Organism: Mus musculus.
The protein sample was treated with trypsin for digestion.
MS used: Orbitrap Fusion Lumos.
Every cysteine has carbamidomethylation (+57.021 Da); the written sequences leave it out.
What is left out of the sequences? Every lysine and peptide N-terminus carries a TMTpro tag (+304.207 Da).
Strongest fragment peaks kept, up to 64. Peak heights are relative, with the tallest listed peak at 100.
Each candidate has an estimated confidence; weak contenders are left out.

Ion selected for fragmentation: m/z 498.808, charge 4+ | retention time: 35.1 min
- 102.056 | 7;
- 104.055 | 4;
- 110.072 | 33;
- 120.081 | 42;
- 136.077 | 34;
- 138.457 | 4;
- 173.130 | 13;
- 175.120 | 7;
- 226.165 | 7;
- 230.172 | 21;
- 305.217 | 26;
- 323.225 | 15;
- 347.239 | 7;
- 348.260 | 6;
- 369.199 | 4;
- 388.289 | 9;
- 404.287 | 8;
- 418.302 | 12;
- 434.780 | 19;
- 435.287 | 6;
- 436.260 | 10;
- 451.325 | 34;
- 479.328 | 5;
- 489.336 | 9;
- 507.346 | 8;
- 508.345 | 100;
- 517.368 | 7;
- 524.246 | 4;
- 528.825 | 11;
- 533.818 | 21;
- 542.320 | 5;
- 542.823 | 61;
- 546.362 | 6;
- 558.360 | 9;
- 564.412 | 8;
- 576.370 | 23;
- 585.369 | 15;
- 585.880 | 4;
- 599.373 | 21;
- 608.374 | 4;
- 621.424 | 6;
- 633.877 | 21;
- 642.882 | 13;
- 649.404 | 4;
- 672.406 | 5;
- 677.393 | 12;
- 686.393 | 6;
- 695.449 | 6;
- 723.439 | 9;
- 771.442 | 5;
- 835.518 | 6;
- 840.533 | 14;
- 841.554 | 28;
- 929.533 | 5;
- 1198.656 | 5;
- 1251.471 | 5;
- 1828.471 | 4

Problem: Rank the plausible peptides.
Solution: MKESLSSIGK
Assignment confidence: 0.99

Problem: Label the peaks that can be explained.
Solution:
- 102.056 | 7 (Imm-E);
- 104.055 | 4 (Imm-M);
- 110.072 | 33 (unassigned);
- 120.081 | 42 (unassigned);
- 136.077 | 34 (unassigned);
- 138.457 | 4 (unassigned);
- 173.130 | 13 (unassigned);
- 175.120 | 7 (unassigned);
- 226.165 | 7 (y1(2+));
- 230.172 | 21 (unassigned);
- 305.217 | 26 (intact tag);
- 323.225 | 15 (unassigned);
- 347.239 | 7 (unassigned);
- 348.260 | 6 (unassigned);
- 369.199 | 4 (unassigned);
- 388.289 | 9 (unassigned);
- 404.287 | 8 (unassigned);
- 418.302 | 12 (unassigned);
- 434.780 | 19 (b2(2+));
- 435.287 | 6 (unassigned);
- 436.260 | 10 (b1);
- 451.325 | 34 (y1);
- 479.328 | 5 (unassigned);
- 489.336 | 9 (unassigned);
- 507.346 | 8 (unassigned);
- 508.345 | 100 (y2);
- 517.368 | 7 (unassigned);
- 524.246 | 4 (unassigned);
- 528.825 | 11 (unassigned);
- 533.818 | 21 (b4-18(2+));
- 542.320 | 5 (unassigned);
- 542.823 | 61 (b4(2+));
- 546.362 | 6 (unassigned);
- 558.360 | 9 (unassigned);
- 564.412 | 8 (unassigned);
- 576.370 | 23 (unassigned);
- 585.369 | 15 (unassigned);
- 585.880 | 4 (unassigned);
- 599.373 | 21 (b5(2+));
- 608.374 | 4 (unassigned);
- 621.424 | 6 (y3);
- 633.877 | 21 (b6-18(2+));
- 642.882 | 13 (b6(2+));
- 649.404 | 4 (unassigned);
- 672.406 | 5 (unassigned);
- 677.393 | 12 (b7-18(2+));
- 686.393 | 6 (b7(2+));
- 695.449 | 6 (unassigned);
- 723.439 | 9 (unassigned);
- 771.442 | 5 (b9(2+));
- 835.518 | 6 (unassigned);
- 840.533 | 14 (unassigned);
- 841.554 | 28 (unassigned);
- 929.533 | 5 (unassigned);
- 1198.656 | 5 (unassigned);
- 1251.471 | 5 (unassigned);
- 1828.471 | 4 (unassigned)

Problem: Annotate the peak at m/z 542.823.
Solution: The ion at m/z 542.823 is b4(2+), corresponding to the first 4 residues (MKES), charge 2+.

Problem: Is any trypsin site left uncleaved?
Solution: The chain stayed uncut after K2, which makes 1.